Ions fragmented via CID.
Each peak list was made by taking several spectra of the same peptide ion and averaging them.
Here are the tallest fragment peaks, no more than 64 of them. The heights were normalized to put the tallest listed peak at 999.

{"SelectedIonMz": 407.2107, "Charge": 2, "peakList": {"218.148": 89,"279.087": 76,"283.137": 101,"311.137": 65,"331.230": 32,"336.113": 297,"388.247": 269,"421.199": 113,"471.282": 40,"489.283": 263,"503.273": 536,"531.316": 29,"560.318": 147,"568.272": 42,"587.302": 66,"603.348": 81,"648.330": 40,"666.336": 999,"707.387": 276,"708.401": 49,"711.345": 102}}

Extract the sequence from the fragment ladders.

Taking the precursor at m/z 407.2107 with its charge of 2+, we get a neutral mass of 812.407 Da.

y series, read from the C-terminus, beginning at water plus a proton (19.018):
y2 218.148: +199.130 = a gap (could be A + K, in either order)
y3 331.230: +113.082 = L/I
y4 388.247: +57.017 = G
y5 503.273: +115.026 = D
y6 666.336: +163.063 = Y
Delta mass, final y ion to intact peptide (MH+): 147.08 = F

Combined: FYDGL(199.130 Da). These steps give only the mass of each gap. Read L as L or I.

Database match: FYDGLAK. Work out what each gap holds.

199.130 = AK (calculated 199.132)
Total: 812.407 Da calculated, 812.407 Da from the precursor.

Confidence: confident
Interpreted peaks: {"y2": 218.148, "a2": 283.137, "b2": 311.137, "y3": 331.230, "int. YDG": 336.113, "y4": 388.247, "y5": 503.273, "y6-H2O": 648.330, "y6": 666.336}